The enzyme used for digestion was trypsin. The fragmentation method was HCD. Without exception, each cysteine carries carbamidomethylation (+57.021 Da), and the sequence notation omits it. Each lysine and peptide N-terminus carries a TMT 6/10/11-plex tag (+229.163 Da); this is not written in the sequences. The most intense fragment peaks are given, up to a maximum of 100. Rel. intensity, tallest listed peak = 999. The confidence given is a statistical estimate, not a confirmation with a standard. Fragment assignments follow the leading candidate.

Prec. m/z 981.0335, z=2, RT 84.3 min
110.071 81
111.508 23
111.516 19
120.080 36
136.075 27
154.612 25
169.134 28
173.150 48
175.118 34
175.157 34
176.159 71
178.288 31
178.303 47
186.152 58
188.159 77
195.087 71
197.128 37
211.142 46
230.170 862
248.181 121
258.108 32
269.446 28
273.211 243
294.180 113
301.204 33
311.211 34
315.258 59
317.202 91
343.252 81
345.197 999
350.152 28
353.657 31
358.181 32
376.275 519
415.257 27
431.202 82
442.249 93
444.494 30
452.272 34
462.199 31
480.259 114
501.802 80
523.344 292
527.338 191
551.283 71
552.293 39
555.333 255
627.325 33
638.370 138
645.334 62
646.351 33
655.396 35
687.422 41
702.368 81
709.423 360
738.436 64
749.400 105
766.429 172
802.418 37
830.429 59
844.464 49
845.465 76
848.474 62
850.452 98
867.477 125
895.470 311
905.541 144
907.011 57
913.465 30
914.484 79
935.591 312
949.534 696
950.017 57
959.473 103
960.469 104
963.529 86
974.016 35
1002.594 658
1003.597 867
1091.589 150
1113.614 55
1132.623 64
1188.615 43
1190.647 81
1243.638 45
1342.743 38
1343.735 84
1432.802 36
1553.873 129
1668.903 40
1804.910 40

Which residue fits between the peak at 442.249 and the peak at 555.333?
gap=113.084; residue=leucine or isoleucine (L/I); residue mass=113.084

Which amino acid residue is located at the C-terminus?
K, lysine.

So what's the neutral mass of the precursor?
1960.052 Da, i.e. (m/z − 1.00728) × 2.

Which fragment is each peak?
345.197 b1, 230.170 cleaved tag, 1002.594 y6, 376.275 y1, 709.423 y3, 895.470 b6-CH4SO, 523.344 y2, 555.333 b3, 527.338 a3, 766.429 b5-CH4SO, 905.541 y5, 638.370 b4-CH4SO, 480.259 int. PPVW, 294.180 int. PPV, 960.469 b6 isotope, 959.473 b6, 442.249 b2, 317.202 a1, 702.368 b4, 501.802 y6++, 830.429 b5, 1342.743 y9-CH4SO, 120.080 immonium F, 627.325 int. PPVWF, 358.181 int. PLM(ox)

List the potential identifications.
DPLM(ox)QEPPVWFK
Est. probability: 0.99

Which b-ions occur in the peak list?
b1, b2, b3, b4, b5 and b6.